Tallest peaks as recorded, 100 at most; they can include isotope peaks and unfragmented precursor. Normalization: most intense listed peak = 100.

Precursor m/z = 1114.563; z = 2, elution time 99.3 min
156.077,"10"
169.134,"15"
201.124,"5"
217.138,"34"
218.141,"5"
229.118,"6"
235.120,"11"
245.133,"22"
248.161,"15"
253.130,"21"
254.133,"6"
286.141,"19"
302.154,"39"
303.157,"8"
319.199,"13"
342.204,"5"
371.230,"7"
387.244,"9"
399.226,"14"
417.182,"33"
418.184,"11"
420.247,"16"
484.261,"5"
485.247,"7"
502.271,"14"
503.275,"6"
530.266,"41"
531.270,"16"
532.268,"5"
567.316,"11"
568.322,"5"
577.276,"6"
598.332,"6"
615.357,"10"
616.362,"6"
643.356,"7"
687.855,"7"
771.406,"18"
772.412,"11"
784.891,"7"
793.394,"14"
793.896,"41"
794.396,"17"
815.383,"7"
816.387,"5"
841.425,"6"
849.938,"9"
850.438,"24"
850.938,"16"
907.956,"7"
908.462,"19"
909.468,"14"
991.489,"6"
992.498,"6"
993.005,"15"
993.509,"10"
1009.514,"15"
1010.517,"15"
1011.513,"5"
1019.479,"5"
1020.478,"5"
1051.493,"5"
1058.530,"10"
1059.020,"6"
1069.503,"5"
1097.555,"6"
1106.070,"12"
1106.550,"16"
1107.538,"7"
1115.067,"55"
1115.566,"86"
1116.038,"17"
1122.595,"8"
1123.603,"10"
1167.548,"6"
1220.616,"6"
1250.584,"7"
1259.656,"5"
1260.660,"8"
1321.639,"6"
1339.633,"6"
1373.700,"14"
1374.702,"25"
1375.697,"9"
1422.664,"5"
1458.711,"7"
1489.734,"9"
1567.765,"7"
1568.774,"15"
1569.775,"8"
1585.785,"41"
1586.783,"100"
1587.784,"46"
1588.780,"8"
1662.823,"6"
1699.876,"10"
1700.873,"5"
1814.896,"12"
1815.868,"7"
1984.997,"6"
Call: IMGLDLPDGGHLTHGFFTATK (firm, 99%)
Modifications: none | Elemental formula: C101H154N26O29S | Share of listed intensity explained: 43% | Backbone bonds with an ion: 14 of 20 | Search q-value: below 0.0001 | Species: Bombyx mori | Order not fixed by the main ion series: I1-M2, L4-D5, P7-D8, G15-F16, T20-K21
Annotation: 201.124 -> internal LD-CO | 217.138 -> a2 | 218.141 -> a2 13C | 229.118 -> internal LD | 245.133 -> b2 | 248.161 -> y2 | 286.141 -> internal GLD | 302.154 -> b3 | 303.157 -> b3 13C | 319.199 -> y3 | 342.204 -> internal LDL | 399.226 -> internal GLDL | 417.182 -> internal MGLD | 418.184 -> internal MGLD 13C | 420.247 -> y4 | 502.271 -> a5 | 503.275 -> a5 13C | 530.266 -> b5 | 531.270 -> b5 13C | 532.268 -> b5 13C2 | 567.316 -> y5 | 568.322 -> y5 13C | 577.276 -> internal PDGGHL | 615.357 -> a6 | 616.362 -> a6 13C | 643.356 -> b6 | 771.406 -> y7 | 772.412 -> y7 13C | 793.394 -> y15^2+ | 841.425 -> y16-NH3^2+ | 849.938 -> y16^2+ | 908.462 -> y8 | 909.468 -> y8 13C | 992.498 -> y19^2+ | 1009.514 -> y9 | 1010.517 -> y9 13C | 1011.513 -> y9 13C2 | 1122.595 -> y10 | 1123.603 -> y10 13C | 1259.656 -> y11 | 1260.660 -> y11 13C | 1373.700 -> y13 | 1567.765 -> y15-H2O | 1585.785 -> y15

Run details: This sample is of Bombyx mori origin. Digestion enzyme: trypsin. Run on Orbitrap Exploris 480, fragmented with HCD.